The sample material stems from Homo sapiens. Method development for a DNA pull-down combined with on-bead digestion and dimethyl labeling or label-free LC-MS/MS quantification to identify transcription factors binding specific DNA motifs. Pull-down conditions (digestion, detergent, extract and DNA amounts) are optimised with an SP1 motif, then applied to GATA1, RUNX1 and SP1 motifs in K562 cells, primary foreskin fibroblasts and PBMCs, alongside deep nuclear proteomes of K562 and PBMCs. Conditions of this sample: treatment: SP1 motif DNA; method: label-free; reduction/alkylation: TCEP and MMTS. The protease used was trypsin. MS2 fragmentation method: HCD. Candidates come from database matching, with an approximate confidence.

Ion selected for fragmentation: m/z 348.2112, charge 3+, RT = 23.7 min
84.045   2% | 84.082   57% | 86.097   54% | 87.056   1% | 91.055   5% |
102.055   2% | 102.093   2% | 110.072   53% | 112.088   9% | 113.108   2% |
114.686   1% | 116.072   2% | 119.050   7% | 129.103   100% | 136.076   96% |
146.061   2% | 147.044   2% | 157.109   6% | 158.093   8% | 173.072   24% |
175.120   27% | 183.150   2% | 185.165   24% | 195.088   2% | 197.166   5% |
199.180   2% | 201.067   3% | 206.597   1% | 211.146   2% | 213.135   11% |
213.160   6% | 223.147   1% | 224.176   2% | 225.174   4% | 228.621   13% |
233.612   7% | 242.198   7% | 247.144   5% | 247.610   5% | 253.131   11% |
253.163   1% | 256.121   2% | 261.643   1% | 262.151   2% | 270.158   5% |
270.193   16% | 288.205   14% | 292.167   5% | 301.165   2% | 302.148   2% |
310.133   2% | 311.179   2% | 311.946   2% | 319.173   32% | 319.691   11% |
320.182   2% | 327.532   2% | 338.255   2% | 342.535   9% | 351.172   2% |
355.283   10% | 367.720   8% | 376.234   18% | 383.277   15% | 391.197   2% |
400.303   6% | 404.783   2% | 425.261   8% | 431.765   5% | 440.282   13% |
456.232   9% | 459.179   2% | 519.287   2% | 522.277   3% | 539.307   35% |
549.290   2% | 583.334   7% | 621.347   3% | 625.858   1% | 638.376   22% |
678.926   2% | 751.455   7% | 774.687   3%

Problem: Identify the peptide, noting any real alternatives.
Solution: YKLVNHIR
ID confidence: 0.99
Runners-up: none

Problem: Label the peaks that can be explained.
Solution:
mz,ion
84.082,Imm-K-NH3
86.097,Imm-L/I
87.056,Imm-N
110.072,Imm-H
112.088,Imm-R-NH3
136.076,Imm-Y
157.109,y1-H2O
158.093,y1-NH3
175.120,y1
185.165,int. LV-CO
213.135,y3++
213.160,int. LV
261.643,y4-NH3++
270.158,y4++
270.193,y2-H2O
288.205,y2
292.167,b2
311.179,y5-NH3++
319.691,y5++
342.535,parent-NH3+++
367.720,y6-NH3++
376.234,y6++
425.261,y3
431.765,y7-NH3++
440.282,y7++
522.277,y4-NH3
539.307,y4
621.347,y5-NH3
638.376,y5
751.455,y6